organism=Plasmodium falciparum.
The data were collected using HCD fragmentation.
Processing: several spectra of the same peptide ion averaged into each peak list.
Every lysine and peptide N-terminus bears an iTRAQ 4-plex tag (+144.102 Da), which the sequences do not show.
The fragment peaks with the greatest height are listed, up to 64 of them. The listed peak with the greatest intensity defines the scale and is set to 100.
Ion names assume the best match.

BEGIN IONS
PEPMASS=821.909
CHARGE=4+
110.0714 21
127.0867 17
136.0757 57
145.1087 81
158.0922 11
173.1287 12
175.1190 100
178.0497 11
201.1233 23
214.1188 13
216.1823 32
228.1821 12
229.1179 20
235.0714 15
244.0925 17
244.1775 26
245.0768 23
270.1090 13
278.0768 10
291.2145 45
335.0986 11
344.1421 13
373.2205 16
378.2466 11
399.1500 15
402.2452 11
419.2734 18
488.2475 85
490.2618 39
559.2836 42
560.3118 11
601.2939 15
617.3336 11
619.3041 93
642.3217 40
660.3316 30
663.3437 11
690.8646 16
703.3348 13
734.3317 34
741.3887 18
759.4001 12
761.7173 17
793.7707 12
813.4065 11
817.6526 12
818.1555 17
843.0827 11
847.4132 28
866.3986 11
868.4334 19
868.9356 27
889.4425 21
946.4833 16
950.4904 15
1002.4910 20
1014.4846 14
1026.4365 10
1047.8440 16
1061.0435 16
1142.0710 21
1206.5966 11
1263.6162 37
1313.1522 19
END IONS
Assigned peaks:
ion	m/z
imm. Y	136.0757
tag ion	145.1087
y1-17	158.0922
internal-TV-28	173.1287
y1	175.1190
internal-TV	201.1233
internal-VN	214.1188
a1	216.1823
internal-VE	229.1179
internal-NE	244.0925
b1	244.1775
internal-ED	245.0768
b2	373.2205
b3	488.2475
y4	490.2618
b4	559.2836
y8(2+)	560.3118
y5-18	601.2939
y9(2+)	617.3336
y5	619.3041
b5-18	642.3217
b5	660.3316
y10(2+)	690.8646
y6	734.3317
b6-18	741.3887
b6	759.4001
y17(3+)	761.7173
b18(3+)	813.4065
parent-17(4+)	817.6526
y7	847.4132
y13(2+)	868.4334
y13(2+)+i	868.9356
b20(3+)	889.4425
y14(2+)	946.4833
b8	1002.4910
y24(3+)	1014.4846
y17(2+)	1142.0710
y18(2+)	1206.5966
y19(2+)	1263.6162
y20(2+)	1313.1522
Top candidate: VEDATVNEYVERPEEFNKLDESVER (0.99)
Calculated mass: 3283.6088 Da
Matched intensity: 76%
Residues whose order the peaks leave open: Y9-E11, P13-E15, S22-E24